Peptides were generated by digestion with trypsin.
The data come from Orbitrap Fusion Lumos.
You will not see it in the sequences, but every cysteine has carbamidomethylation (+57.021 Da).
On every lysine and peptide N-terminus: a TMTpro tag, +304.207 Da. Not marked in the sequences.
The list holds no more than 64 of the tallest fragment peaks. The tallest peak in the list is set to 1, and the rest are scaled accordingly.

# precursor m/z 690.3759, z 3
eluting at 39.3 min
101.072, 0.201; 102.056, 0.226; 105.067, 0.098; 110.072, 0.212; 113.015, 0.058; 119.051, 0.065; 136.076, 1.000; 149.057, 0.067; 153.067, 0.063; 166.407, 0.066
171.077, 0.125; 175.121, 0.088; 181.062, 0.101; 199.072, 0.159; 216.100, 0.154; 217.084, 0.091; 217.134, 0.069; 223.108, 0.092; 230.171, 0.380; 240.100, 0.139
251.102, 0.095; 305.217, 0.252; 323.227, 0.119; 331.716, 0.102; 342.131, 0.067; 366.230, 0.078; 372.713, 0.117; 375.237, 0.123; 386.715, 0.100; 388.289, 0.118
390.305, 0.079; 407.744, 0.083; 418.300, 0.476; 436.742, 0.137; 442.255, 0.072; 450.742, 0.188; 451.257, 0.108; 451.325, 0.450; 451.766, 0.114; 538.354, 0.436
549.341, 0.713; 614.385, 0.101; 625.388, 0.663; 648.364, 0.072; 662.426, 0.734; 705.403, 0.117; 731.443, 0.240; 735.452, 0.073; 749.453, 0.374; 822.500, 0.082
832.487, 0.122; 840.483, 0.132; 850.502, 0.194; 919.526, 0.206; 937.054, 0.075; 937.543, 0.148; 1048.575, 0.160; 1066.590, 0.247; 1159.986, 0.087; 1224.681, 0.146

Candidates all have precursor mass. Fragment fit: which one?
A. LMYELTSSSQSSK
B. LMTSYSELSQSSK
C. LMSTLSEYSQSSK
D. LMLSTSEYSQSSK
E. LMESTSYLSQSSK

D fits best. Matches (b and y ions) = 6 for A, 6 for B, 9 for C, 11 for D and 6 for E.

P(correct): 99%
Fragment matches:
- y1, 451.325
- y2, 538.354
- y3, 625.388
- y5, 840.483
- b1, 418.300
- b2, 549.341
- b3, 662.426
- b4, 749.453
- b5, 850.502
- b6, 937.543
- b7, 1066.590
- b4-H2O, 731.443
- b5-H2O, 832.487
- b6-H2O, 919.526
- b7-H2O, 1048.575
- a1, 390.305
- int. SE-H2O, 199.072
- int. SQ, 216.100
- int. SE, 217.084
- int. YS-CO, 223.108
- int. YS, 251.102
- imm(Q), 101.072
- imm(E), 102.056
- imm(Y), 136.076
- whole tag, 305.217